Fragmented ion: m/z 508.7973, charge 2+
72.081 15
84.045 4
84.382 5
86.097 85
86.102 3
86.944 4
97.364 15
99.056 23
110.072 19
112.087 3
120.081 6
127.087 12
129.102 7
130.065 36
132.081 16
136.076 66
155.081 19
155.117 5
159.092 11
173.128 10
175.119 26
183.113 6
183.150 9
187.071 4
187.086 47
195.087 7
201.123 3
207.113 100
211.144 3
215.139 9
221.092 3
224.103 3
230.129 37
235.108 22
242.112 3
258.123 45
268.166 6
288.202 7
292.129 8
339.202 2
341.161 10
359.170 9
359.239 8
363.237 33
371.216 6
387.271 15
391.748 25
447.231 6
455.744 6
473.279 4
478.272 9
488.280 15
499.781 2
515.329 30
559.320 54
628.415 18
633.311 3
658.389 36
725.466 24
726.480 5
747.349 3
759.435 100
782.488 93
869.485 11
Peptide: AYGPLQVIR
Posterior probability: 99%
Modified residues: none
Mass error: -1.4 ppm
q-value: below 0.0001
From protein: Amino acid ABC transporter ATP-binding protein, PAAT family (Pden_3706, A1B8C9)
Protein positions: 31-39
Taxon: Paracoccus denitrificans
Peak annotations:
* 72.081 = imm(V)
* 84.045 = imm(Q-17)
* 86.097 = imm(L/I)
* 112.087 = imm(R-17)
* 127.087 = int GP-28
* 136.076 = imm(Y)
* 155.081 = int GP
* 175.119 = y1
* 183.150 = int PL-28
* 207.113 = a2
* 211.144 = int PL
* 221.092 = int YG
* 235.108 = b2
* 268.166 = int GPL
* 288.202 = y2
* 292.129 = b3
* 339.202 = int PLQ
* 363.237 = y6^2
* 387.271 = y3
* 391.748 = y7^2
* 473.279 = y8^2
* 515.329 = y4
* 628.415 = y5
* 725.466 = y6
* 782.488 = y7
Looks chimeric with: AWTVAEIAR (2+, m/z 508.78): b2 258.123, b3 359.170, y3 359.239, y4 488.280, y5 559.320, y6 658.389, y7 759.435

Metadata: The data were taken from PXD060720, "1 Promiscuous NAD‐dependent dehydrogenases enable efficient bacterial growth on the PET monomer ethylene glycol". This sample is of Paracoccus denitrificans SD1 origin. Sample conditions: material: cells. Digestion of the proteins employed trypsin. Instrument: Orbitrap Exploris 480 (fragmentation by HCD).